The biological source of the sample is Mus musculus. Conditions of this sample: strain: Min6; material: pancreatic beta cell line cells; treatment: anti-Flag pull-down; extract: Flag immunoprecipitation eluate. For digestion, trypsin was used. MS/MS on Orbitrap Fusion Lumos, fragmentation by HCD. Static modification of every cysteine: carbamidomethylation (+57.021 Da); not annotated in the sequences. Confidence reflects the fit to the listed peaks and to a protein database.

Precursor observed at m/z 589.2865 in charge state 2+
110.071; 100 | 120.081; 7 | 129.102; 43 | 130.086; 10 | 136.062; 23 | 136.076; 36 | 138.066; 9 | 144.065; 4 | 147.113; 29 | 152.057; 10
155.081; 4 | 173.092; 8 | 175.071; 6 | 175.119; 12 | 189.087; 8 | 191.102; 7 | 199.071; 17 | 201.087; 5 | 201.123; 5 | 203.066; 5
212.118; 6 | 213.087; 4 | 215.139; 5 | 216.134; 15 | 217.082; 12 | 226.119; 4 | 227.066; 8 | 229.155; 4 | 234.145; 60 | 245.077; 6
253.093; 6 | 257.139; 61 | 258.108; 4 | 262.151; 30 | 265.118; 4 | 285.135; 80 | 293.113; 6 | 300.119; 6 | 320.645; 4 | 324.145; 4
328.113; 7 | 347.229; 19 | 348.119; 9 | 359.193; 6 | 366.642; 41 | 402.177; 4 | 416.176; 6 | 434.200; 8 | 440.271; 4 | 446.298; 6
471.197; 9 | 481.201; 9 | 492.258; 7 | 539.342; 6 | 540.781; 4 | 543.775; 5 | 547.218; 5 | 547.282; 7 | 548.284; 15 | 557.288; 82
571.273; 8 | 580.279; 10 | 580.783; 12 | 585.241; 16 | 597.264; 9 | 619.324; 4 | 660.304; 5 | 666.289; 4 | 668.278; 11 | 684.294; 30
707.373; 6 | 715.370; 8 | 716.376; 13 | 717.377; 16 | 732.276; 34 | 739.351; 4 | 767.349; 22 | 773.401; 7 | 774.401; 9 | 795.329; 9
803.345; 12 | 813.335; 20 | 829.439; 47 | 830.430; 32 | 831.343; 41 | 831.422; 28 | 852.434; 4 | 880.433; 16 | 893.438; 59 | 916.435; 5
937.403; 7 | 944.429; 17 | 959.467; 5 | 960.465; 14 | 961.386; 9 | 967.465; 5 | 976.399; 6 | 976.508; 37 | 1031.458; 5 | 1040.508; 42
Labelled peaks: 147.113 (y(1) +K), 234.145 (y(2) +S), 347.229 (y(3) +I), 446.298 (y(4) +V), 707.373 (y(6) +NM[Oxidation]), 893.438 (y(8) +GE), 1040.508 (y(9) +F), 285.135 (b(2) +HF), 471.197 (b(4) +GE), 585.241 (b(5) +N), 732.276 (b(6) +M[Oxidation]), 366.642 (b(6)++), 831.343 (b(7) +V), 416.176 (b(7)++), 944.429 (b(8) +I), 1031.458 (b(9) +S), 129.102 (y(1)-H2O), 130.086 (y(1)-NH3), 216.134 (y(2)-H2O), 829.439 (y(8)-CH4SO), 976.508 (y(9)-CH4SO), 324.145 (b(3)-H2O), 668.278 (b(6)-CH4SO), 767.349 (b(7)-CH4SO), 813.335 (b(7)-H2O), 880.433 (b(8)-CH4SO), 967.465 (b(9)-CH4SO), 257.139 (a(2)), 803.345 (a(7)), 916.435 (a(8)), 557.288 (parent-CH4SO++), 580.279 (parent-H2O++), 201.123 (internal IS), 110.071 (immonium H), 120.081 (immonium F), 580.783 (parent-H2O++ isotope)
Possible sequences:
- HFGENM[Oxidation]VISK (secure)
Calculated mass: 1176.5597 Da
Precursor error: -1.1 ppm
Protein's organism: Mus musculus
Neutral mass: 1176.558 Da
Order not shown by the fragments: G3-E4